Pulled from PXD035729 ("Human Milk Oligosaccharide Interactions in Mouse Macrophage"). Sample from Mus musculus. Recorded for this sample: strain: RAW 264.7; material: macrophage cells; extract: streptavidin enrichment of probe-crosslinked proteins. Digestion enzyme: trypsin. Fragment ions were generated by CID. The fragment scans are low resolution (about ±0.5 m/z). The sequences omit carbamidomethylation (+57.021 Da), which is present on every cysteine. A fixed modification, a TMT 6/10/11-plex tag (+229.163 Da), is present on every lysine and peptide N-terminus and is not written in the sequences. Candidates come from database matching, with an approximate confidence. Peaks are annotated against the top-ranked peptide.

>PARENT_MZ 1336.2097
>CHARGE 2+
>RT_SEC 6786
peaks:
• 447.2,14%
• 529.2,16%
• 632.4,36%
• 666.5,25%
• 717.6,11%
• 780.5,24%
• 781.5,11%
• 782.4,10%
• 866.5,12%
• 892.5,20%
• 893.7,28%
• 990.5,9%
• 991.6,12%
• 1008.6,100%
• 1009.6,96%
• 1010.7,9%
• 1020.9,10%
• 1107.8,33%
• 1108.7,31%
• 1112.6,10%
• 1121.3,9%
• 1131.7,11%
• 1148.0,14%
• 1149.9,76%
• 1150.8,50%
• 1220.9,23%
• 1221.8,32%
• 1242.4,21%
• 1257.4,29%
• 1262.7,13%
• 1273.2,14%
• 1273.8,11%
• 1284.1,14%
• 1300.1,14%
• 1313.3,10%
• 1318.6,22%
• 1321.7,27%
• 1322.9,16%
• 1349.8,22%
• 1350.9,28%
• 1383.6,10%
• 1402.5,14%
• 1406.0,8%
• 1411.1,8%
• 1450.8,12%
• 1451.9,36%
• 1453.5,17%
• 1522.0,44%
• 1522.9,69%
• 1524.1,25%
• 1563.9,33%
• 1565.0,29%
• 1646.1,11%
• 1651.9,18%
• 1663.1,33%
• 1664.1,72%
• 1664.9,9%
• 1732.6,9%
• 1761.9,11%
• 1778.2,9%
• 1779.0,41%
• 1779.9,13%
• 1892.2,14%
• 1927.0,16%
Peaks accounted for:
- y11, 1451.9
- y12, 1565.0
- y13, 1664.1
- y14, 1779.0
- y15, 1892.2
- b4, 666.5
- b5, 780.5
- b6, 893.7
- b7, 1008.6
- b8, 1107.8
- b9, 1220.9
- b10, 1349.8
- b14, 1778.2
- y11-H2O++, 717.6
- y13-H2O, 1646.1
- b7-NH3, 991.6
- b5 13C, 781.5
- y13 13C, 1664.9
- y14 13C, 1779.9
Match: LGEHNIN(+0.98)VLEGNEQFVNSAK (0.98)
PTMs: deamidation on N7
Calculated mass: 2670.4019 Da
Precursor mass error: +1.1 ppm
Explained intensity: 34%
Bond coverage: 8 of 19
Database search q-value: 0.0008